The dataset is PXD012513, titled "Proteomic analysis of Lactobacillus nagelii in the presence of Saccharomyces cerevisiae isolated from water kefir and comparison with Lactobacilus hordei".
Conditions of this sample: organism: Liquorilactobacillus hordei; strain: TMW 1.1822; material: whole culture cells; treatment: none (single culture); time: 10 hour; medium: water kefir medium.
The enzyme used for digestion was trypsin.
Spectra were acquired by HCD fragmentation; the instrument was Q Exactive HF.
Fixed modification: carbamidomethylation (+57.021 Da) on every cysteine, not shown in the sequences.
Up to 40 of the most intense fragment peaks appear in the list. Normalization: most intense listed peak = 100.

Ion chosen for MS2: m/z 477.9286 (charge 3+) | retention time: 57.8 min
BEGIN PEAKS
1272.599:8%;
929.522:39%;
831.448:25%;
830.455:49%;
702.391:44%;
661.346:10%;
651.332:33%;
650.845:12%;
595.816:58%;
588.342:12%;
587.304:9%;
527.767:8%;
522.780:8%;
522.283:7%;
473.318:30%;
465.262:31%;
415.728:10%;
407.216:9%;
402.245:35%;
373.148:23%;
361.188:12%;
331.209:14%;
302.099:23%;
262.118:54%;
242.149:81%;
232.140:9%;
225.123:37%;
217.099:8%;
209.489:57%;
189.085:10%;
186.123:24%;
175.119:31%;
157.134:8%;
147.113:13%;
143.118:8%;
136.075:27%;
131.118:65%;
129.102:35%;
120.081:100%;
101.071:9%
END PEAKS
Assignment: LQFNVQNDGLKR - 99%
PTMs: none
Elemental formula: C62H102N20O19
Calculated monoisotopic mass: 1430.7630 Da
Precursor error: +0.7 ppm
Taxon: Liquorilactobacillus hordei
Precursor neutral mass: 1430.764 Da
Peak labels: Q immonium at 101.071 | F immonium at 120.081 | y1 at 175.119 | b2-NH3 at 225.123 | b2 at 242.149 | internal-FN at 262.118 | internal-FNV at 361.188 | y7-NH3(2+) at 407.216 | y7(2+) at 415.728 | y8(2+) at 465.262 | y4 at 473.318 | y9(2+) at 522.283 | y9(2+) M+1 at 522.780 | y10-NH3(2+) at 587.304 | y5 at 588.342 | y10(2+) at 595.816 | y11-H2O(2+) at 650.845 | y11-NH3(2+) at 651.332 | y6 at 702.391 | y7 at 830.455 | y8 at 929.522